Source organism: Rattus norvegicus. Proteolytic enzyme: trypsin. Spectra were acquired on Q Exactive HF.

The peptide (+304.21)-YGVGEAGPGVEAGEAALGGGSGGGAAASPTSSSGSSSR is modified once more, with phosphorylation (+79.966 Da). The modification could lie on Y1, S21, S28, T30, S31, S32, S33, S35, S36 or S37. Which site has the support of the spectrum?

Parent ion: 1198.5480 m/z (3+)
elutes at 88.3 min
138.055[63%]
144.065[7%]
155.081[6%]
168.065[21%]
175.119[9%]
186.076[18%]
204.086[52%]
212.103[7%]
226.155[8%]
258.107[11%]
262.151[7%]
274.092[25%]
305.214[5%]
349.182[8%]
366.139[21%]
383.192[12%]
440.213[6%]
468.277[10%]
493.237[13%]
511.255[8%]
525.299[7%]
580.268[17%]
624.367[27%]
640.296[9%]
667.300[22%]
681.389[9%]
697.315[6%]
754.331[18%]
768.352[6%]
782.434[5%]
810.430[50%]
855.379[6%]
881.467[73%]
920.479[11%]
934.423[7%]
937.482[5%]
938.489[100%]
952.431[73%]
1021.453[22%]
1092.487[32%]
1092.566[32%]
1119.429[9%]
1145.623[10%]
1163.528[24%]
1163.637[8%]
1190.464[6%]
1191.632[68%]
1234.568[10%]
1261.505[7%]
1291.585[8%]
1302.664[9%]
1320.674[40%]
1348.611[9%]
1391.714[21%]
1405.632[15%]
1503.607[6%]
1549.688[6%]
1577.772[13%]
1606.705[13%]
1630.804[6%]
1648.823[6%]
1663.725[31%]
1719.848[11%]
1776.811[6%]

y9 at 855.379 and y10 at 952.431 can be matched with the modification on S28, but not with it on T30. The assignment to S28 agrees with y8 at 754.331, y9 at 855.379 and y10 at 952.431, while the assignment to S31 does not. Evidence: y7 at 667.300, y8 at 754.331 and y10 at 952.431. Fits S28. Does not fit S32. The site is S28: (+304.21)-YGVGEAGPGVEAGEAALGGGSGGGAAAS(+79.97)PTSSSGSSSR.

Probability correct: 99%
Ion assignments:
| m/z | ion |
|---|---|
| 175.119 | y1 |
| 262.151 | y2 |
| 349.182 | y3 |
| 493.237 | y5 |
| 580.268 | y6 |
| 667.300 | y7 |
| 754.331 | y8 |
| 855.379 | y9 |
| 952.431 | y10 |
| 1119.429 | y11 |
| 1190.464 | y12 |
| 1261.505 | y13 |
| 1503.607 | y17 |
| 468.277 | b1 |
| 525.299 | b2 |
| 624.367 | b3 |
| 681.389 | b4 |
| 810.430 | b5 |
| 881.467 | b6 |
| 938.489 | b7 |
| 1092.566 | b9 |
| 1191.632 | b10 |
| 1320.674 | b11 |
| 1391.714 | b12 |
| 1577.772 | b14 |
| 1648.823 | b15 |
| 1719.848 | b16 |
| 934.423 | y10-H2O |
| 1021.453 | y11-H3PO4 |
| 1092.487 | y12-H3PO4 |
| 1163.528 | y13-H3PO4 |
| 1234.568 | y14-H3PO4 |
| 1291.585 | y15-H3PO4 |
| 1348.611 | y16-H3PO4 |
| 1405.632 | y17-H3PO4 |
| 1549.688 | y19-H3PO4 |
| 1606.705 | y20-H3PO4 |
| 1663.725 | y21-H3PO4 |
| 1776.811 | y22-H3PO4 |
| 920.479 | b7-H2O |
| 1302.664 | b11-H2O |
| 1630.804 | b15-H2O |
| 782.434 | a5 |
| 1163.637 | a10 |
| 155.081 | internal GP |
| 212.103 | internal GPG |
| 258.107 | internal GEA |
| 383.192 | internal PGVE |
| 305.214 | intact tag |